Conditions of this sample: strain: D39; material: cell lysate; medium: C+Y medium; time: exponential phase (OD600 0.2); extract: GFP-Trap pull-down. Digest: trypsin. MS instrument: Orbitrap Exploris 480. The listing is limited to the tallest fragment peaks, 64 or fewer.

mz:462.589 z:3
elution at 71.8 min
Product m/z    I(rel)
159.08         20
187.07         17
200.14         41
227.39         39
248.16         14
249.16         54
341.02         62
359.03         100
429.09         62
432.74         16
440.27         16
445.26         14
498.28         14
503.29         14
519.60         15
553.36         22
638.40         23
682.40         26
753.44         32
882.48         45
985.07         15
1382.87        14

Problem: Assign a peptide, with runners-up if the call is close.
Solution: YLNLEAELHKR (0.99)

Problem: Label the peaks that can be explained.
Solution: 249.16 a2, 432.74 y7-H2O(2+), 440.27 y3, 498.28 y8(2+), 553.36 y4, 682.40 y5, 753.44 y6, 882.48 y7

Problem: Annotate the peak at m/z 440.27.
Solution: Ion: y3. m/z: 440.27. Corresponds to the last 3 residues (HKR), charge 1+.

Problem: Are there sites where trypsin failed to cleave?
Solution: Missed cleavage count: 1; located after K10.